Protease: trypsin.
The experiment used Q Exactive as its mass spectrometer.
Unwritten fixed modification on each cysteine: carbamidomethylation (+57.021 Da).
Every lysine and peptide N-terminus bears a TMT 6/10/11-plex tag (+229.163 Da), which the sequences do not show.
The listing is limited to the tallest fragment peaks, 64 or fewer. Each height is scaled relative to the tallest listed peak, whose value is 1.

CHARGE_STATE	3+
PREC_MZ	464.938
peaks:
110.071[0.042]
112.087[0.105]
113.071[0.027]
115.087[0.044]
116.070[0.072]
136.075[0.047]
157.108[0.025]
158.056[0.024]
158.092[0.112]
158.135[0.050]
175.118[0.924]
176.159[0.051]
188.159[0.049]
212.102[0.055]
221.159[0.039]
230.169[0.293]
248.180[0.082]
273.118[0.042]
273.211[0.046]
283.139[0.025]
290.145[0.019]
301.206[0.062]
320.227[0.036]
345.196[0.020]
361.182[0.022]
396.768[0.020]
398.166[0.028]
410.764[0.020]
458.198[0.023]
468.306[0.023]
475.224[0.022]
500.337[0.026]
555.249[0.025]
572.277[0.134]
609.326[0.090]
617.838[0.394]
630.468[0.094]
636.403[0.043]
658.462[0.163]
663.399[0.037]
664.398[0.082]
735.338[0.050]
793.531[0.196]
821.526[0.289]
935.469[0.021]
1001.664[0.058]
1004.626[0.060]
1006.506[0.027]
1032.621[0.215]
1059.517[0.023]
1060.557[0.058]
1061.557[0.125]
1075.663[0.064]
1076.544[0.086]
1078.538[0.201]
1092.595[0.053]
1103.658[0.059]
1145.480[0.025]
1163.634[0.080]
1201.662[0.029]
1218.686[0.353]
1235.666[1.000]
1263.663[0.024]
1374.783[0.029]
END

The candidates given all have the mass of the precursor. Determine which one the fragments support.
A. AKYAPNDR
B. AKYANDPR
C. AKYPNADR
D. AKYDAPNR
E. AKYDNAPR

AKYPNADR, candidate C. Matches (b and y ions) = 10 for A, 8 for B, 13 for C, 8 for D and 8 for E.

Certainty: 99%
Ions assigned:
y1 175.118
b7 1218.686
cleaved tag 230.169
b3 821.526
b5 1032.621
a3 793.531
b2 658.462
y5 572.277
y1-NH3 158.092
R-NH3 immonium 112.087
a2 630.468
a6 1075.663
b1 301.206
a5 1004.626
b6 1103.658
PN internal 212.102
y7 1092.595
y6 735.338
Y immonium 136.075
a1 273.211
y2-NH3 273.118
b7-NH3 1201.662
PNAD internal 398.166
y1-H2O 157.108
y5-NH3 555.249
PNA internal 283.139
y4-NH3 458.198
y3 361.182
y4 475.224
y2 290.145